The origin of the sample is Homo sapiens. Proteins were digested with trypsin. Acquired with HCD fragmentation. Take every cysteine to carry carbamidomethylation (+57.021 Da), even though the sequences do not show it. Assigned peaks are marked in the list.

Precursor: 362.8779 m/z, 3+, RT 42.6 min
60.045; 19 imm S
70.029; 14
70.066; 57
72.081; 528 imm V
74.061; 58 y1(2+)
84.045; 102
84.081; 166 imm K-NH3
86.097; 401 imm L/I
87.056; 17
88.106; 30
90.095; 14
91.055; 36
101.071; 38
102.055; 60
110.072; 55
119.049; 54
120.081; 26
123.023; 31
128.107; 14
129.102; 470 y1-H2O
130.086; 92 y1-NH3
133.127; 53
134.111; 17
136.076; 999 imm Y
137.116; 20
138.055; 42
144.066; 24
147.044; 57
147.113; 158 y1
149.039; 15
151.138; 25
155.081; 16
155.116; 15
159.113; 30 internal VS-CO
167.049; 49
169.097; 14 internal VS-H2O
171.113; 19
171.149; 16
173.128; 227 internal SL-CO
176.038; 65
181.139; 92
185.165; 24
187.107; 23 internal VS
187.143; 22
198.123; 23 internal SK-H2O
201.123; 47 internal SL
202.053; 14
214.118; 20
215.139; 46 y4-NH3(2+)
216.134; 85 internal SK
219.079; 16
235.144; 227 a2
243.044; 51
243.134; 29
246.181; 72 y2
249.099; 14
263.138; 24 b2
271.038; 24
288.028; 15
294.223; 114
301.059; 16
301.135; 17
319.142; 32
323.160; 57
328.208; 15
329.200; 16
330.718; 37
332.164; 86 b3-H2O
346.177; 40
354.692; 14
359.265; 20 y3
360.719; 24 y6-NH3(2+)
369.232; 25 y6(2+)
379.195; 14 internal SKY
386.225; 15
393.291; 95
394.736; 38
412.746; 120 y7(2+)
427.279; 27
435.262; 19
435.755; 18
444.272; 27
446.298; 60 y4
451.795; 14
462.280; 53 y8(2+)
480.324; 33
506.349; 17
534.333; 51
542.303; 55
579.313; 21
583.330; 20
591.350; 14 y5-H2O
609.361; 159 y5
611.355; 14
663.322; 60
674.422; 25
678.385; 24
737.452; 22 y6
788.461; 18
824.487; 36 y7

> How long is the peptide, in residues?
Its length is 9 residues.

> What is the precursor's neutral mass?
That works out to 1085.612 Da: (m/z − 1.00728) × 3.

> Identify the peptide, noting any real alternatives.
YVSKYSLVK
Certainty: high, 99%

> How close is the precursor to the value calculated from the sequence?
m/z calculated: 362.8780. Resulting error: -0.2 ppm.

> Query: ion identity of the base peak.
Peak m/z 136.076 -> imm Y: the immonium ion of tyrosine.

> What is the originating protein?
Protein S100-A16 (S100A16, Q96FQ6), residues 22 to 30.